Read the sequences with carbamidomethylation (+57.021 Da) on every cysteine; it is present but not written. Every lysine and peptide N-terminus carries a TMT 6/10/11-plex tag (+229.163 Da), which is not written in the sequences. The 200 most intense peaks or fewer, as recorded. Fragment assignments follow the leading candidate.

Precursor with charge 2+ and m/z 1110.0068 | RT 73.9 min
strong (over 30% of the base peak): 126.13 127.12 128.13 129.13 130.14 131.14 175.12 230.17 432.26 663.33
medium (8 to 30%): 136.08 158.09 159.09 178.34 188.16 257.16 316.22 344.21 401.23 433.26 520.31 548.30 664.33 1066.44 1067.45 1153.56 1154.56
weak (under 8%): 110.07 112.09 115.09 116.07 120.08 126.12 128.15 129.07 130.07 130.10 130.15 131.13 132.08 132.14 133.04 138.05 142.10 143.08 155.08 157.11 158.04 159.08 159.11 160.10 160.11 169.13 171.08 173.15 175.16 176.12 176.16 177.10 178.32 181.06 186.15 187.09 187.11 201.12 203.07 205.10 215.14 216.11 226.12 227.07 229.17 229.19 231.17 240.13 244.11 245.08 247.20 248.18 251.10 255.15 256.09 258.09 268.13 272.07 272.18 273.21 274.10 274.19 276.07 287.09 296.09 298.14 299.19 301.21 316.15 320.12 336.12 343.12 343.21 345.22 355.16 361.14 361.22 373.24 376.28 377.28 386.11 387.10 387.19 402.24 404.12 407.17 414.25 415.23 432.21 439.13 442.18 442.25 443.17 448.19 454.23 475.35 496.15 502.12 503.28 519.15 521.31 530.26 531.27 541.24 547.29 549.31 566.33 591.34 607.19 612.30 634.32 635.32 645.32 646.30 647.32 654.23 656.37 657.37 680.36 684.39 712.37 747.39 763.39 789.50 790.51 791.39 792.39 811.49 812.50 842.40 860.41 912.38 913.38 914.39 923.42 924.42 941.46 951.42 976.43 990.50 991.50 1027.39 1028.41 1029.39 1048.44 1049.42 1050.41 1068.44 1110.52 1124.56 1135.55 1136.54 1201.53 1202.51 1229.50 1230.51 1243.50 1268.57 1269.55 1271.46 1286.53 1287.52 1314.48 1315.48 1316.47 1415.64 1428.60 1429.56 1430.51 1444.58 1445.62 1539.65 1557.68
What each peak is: 175.12 y1 | 274.19 y2 | 361.22 y3 | 432.26 y4 | 547.29 y5 | 634.32 y6 | 747.39 y7 | 990.50 y9 | 1153.56 y10 | 344.21 b1 | 401.23 b2 | 548.30 b3 | 663.33 b4 | 791.39 b5 | 951.42 b6 | 1066.44 b7 | 1229.50 b8 | 1286.53 b9 | 157.11 y1-H2O | 158.09 y1-NH3 | 257.16 y2-NH3 | 343.21 y3-H2O | 414.25 y4-H2O | 415.23 y4-NH3 | 530.26 y5-NH3 | 1135.55 y10-H2O | 1539.65 y13-NH3 | 645.32 b4-H2O | 646.30 b4-NH3 | 1048.44 b7-H2O | 1049.42 b7-NH3 | 316.22 a1 | 373.24 a2 | 520.31 a3 | 763.39 a5 | 923.42 a6 | 159.08 internal AS | 159.11 internal SV-CO | 177.10 internal GF-CO | 187.11 internal SV | 201.12 internal LS | 203.07 internal SD | 205.10 internal GF | 216.11 internal GW-CO | 244.11 internal GW | 256.09 internal SDA-H2O | 274.10 internal SDA | 276.07 internal CD | 298.14 internal LSD-H2O | 316.15 internal LSD | 320.12 internal GFD | 336.12 internal DYG | 361.14 internal SDAS | 387.19 internal LSDA | 404.12 internal DQC | 407.17 internal YGW | 439.13 internal CDY | 448.19 internal GFDQ | 496.15 internal CDYG | 519.15 internal DQCD | 112.09 R-NH3 immonium | 120.08 F immonium | 133.04 C(cam) immonium | 136.08 Y immonium | 159.09 W immonium | 230.17 cleaved tag | 126.12 reporter | 126.13 reporter | 127.12 reporter | 128.13 reporter | 129.13 reporter | 130.14 reporter | 131.14 reporter | 132.14 reporter isotope | 160.10 W immonium isotope | 160.11 internal SV-CO isotope | 176.12 y1 isotope | 231.17 cleaved tag isotope | 345.22 b1 isotope | 402.24 b2 isotope | 433.26 y4 isotope | 521.31 a3 isotope | 531.27 y5-NH3 isotope | 549.31 b3 isotope | 635.32 y6 isotope | 664.33 b4 isotope | 792.39 b5 isotope | 991.50 y9 isotope | 1067.45 b7 isotope | 1136.54 y10-H2O isotope | 1154.56 y10 isotope | 1230.51 b8 isotope | 1287.52 b9 isotope
Best match: NGFDQCDYGWLSDASVR (confidence 99%)
Mods: only the fixed ones; Monoisotopic mass: 2217.9952 Da; Error: +1.7 ppm; Explained intensity: 79%; Bond coverage: 16 of 16; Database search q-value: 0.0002; Protein's organism: Homo sapiens; Measured neutral mass: 2217.999 Da

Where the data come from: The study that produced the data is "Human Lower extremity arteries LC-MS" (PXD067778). organism=Homo sapiens. Digestion enzyme: trypsin. Peptides were fragmented with HCD and the spectra were recorded on TripleTOF 5600.